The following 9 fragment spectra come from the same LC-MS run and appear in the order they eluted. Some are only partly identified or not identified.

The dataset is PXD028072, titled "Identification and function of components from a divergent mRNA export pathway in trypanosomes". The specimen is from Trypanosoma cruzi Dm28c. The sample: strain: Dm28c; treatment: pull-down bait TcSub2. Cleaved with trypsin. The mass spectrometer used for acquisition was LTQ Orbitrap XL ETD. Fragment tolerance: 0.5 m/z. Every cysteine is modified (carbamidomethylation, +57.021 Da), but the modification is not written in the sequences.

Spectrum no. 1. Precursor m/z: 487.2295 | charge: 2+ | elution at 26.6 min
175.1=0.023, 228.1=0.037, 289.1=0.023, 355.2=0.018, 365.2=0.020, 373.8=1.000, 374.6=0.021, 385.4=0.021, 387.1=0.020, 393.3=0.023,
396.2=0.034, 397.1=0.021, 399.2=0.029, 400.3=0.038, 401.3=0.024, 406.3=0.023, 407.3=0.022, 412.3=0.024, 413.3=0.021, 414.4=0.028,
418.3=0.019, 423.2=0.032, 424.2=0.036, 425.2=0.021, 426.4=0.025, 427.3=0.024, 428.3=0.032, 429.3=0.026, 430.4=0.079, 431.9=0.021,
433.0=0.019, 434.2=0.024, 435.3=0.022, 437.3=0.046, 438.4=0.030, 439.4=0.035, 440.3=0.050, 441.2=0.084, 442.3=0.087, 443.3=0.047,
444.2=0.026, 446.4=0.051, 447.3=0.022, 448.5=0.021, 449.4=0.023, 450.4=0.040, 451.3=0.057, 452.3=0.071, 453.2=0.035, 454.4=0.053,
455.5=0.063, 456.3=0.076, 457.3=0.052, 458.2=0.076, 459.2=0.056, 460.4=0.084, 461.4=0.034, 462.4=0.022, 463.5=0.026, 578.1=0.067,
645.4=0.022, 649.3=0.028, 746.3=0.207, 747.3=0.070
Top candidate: GGLPACENR
ID confidence: 0.99
Matched intensity: 42%; Protein's organism: Trypanosoma cruzi; Order not fixed by the main ion series: G1-L3, C6-E7
Matched peaks: 175.1 -> y1, 228.1 -> b3, 289.1 -> y2, 373.8 -> y6++, 396.2 -> b5, 578.1 -> y4, 649.3 -> y5, 746.3 -> y6, 747.3 -> y6 iso1

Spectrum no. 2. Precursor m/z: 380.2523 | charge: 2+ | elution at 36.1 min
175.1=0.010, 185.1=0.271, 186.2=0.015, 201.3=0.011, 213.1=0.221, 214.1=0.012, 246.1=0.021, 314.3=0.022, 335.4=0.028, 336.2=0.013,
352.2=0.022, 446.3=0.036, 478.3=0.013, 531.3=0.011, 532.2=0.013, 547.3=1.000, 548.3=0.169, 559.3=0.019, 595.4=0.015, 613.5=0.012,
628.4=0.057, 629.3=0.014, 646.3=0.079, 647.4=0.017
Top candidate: IVTSLVK
ID confidence: 0.90
Matched intensity: 90%; Protein's organism: Trypanosoma cruzi; Order not fixed by the main ion series: S4-L5, V6-K7
Matched peaks: 185.1 -> a2, 213.1 -> b2, 246.1 -> y2, 314.3 -> b3, 446.3 -> y4, 547.3 -> y5, 548.3 -> y5 iso1, 628.4 -> y6-H2O, 646.3 -> y6, 647.4 -> y6 iso1

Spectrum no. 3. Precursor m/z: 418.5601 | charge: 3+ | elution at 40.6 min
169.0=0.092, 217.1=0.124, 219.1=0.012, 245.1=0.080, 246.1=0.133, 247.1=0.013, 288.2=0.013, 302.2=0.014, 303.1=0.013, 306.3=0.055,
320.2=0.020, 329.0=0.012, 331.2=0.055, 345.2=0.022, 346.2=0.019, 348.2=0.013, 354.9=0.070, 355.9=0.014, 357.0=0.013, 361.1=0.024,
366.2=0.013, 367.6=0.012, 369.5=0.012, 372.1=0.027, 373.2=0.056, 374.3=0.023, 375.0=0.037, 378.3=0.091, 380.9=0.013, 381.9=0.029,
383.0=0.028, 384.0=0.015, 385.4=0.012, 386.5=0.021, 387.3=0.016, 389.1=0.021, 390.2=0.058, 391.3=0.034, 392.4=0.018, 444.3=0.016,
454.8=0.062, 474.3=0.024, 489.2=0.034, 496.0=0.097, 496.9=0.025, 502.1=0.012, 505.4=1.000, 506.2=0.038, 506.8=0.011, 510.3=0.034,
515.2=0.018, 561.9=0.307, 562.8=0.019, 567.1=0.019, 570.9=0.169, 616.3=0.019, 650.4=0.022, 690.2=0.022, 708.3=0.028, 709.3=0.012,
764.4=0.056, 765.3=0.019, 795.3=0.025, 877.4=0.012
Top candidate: IMTISPHIDAR
ID confidence: 0.99
Matched intensity: 64%; Protein's organism: Trypanosoma cruzi; Order not fixed by the main ion series: A10-R11
Matched peaks: 217.1 -> a2, 245.1 -> b2, 246.1 -> y2, 306.3 -> y5++, 354.9 -> y6++, 361.1 -> y3, 454.8 -> y8++, 474.3 -> y4, 496.0 -> b9-H2O++, 505.4 -> y9++, 561.9 -> y10-H2O++, 570.9 -> y10++, 708.3 -> y6, 709.3 -> y6 iso1, 795.3 -> y7

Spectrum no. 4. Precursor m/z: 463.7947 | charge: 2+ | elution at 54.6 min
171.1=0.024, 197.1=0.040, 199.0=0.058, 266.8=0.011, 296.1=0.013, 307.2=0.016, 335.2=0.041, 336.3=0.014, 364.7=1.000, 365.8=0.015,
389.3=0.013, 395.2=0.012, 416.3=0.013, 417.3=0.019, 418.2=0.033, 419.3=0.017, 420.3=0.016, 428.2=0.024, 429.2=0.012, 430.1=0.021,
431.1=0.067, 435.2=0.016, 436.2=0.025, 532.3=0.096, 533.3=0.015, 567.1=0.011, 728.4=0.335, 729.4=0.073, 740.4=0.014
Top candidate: VVPVPLFR
ID confidence: 0.70
Matched peaks: 171.1 -> a2, 199.0 -> b2, 364.7 -> y6++, 395.2 -> b4, 418.2 -> y3-NH3, 435.2 -> y3, 532.3 -> y4, 533.3 -> y4 iso1, 728.4 -> y6, 729.4 -> y6 iso1

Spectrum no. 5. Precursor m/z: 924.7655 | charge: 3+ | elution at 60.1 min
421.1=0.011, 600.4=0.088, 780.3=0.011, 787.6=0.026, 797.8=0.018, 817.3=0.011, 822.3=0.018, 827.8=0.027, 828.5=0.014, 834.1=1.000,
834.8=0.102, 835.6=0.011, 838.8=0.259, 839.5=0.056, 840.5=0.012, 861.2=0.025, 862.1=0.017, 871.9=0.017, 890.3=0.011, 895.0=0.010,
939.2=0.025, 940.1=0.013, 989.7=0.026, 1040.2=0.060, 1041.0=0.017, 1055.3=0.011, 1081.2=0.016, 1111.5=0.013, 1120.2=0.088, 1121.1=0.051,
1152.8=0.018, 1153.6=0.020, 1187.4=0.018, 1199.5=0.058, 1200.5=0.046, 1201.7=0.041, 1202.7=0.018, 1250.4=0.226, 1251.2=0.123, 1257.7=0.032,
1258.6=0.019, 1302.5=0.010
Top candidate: unknown

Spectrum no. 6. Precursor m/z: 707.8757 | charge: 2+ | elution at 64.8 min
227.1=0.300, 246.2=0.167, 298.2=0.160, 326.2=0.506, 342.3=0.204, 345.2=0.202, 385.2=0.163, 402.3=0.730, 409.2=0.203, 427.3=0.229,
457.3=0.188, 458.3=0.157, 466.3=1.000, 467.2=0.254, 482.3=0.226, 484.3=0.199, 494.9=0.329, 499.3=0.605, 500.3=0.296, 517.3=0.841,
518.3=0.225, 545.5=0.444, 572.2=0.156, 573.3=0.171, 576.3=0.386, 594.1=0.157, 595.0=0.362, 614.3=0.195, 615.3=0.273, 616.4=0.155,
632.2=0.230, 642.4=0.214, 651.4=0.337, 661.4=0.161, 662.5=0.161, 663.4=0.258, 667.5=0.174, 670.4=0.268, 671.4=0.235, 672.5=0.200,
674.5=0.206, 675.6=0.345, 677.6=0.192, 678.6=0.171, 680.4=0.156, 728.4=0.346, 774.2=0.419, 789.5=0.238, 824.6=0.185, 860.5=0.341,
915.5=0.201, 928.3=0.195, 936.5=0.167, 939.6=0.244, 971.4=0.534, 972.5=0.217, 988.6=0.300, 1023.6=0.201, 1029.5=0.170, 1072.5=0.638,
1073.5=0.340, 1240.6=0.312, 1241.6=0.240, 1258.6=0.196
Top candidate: (+42.01)-ALVTGWIDDARR
ID confidence: 0.99
Matched intensity: 47%; Protein's organism: Trypanosoma cruzi; Order not fixed by the main ion series: A10-R11
Matched peaks: 227.1 -> b2, 298.2 -> a3, 326.2 -> b3, 385.2 -> y3-NH3, 402.3 -> y3, 409.2 -> b4-H2O, 427.3 -> b4, 466.3 -> b5-H2O or y7++, 484.3 -> b5, 494.9 -> y8++, 499.3 -> y4-H2O, 517.3 -> y4, 518.3 -> y4 iso1, 545.5 -> y9++, 595.0 -> y10++, 614.3 -> y5-H2O, 615.3 -> y5-NH3, 632.2 -> y5, 642.4 -> a6 or y11-H2O++, 651.4 -> y11++, 670.4 -> b6, 988.6 -> y8, 1240.6 -> b11, 1241.6 -> b11 iso1

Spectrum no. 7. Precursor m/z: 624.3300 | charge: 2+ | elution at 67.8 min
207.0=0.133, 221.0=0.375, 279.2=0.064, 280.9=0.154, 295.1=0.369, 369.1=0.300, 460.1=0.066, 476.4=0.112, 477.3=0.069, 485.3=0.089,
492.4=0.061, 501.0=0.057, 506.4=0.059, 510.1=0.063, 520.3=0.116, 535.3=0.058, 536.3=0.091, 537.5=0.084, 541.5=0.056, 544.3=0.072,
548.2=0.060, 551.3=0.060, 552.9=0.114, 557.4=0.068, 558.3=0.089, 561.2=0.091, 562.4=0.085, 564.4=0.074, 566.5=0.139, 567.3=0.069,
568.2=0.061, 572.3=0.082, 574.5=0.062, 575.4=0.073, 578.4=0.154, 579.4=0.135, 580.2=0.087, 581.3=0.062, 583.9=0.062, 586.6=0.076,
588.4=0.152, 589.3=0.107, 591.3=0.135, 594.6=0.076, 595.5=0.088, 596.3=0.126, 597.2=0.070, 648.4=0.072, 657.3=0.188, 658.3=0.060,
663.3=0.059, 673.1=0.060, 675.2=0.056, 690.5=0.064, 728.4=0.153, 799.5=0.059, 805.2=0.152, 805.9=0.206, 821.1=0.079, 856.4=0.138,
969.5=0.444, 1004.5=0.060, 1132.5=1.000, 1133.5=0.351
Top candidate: AITEELAQLYP
ID confidence: 0.95
Matched intensity: 34%; Protein's organism: Trypanosoma cruzi; Order not fixed by the main ion series: A1-E5
Matched peaks: 279.2 -> y2, 520.3 -> y4, 544.3 -> b5, 591.3 -> y5, 657.3 -> b6, 658.3 -> b6 iso1, 728.4 -> b7, 856.4 -> b8, 969.5 -> b9, 1132.5 -> b10, 1133.5 -> b10 iso1

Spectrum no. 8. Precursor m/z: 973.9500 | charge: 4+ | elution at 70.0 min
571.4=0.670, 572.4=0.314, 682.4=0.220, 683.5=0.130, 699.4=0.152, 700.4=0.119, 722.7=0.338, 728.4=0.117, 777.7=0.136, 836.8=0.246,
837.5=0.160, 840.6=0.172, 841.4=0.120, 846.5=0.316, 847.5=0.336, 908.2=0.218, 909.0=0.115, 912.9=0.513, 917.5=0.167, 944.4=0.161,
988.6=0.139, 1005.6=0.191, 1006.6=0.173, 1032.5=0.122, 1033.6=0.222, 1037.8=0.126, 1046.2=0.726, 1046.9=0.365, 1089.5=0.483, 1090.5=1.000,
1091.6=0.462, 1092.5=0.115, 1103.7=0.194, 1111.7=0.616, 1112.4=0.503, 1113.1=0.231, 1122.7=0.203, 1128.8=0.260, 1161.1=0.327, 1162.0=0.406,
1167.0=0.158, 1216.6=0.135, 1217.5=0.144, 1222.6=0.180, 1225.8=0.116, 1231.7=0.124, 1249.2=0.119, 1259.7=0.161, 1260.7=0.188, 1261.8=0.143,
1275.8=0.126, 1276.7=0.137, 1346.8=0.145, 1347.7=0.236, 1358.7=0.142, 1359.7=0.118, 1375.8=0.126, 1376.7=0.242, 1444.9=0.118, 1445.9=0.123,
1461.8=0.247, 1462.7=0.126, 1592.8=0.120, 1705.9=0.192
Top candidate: DLPANPLNGLPGLATQVMPVDREECNFYCDACQK
ID confidence: 0.90
Matched intensity: 16%; Protein's organism: Trypanosoma cruzi; Order not fixed by the main ion series: D1-L10, P11-A14, T15-Q16, P19-F27, Y28-K34
Matched peaks: 836.8 -> b17++, 944.4 -> y7, 1005.6 -> b10, 1046.2 -> y16++, 1111.7 -> y17++, 1161.1 -> y18++, 1275.8 -> y20++, 1444.9 -> y24++ or b15

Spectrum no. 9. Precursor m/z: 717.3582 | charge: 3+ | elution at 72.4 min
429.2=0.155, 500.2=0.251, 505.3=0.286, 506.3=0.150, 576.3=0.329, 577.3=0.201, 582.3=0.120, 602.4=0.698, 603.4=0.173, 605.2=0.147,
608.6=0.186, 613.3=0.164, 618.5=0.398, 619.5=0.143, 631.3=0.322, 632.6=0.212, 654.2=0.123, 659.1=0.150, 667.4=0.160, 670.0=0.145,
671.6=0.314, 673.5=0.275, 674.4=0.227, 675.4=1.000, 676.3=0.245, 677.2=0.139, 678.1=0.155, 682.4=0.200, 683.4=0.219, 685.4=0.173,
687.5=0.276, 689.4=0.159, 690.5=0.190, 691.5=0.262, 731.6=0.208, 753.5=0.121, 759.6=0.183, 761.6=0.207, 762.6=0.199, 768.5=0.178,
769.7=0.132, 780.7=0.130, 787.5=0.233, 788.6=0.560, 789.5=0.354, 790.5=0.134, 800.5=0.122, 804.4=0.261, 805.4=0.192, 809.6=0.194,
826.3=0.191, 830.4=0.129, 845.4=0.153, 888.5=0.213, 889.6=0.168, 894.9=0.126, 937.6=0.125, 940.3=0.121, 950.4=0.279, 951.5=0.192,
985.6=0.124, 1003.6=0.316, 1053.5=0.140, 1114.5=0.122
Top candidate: no confident match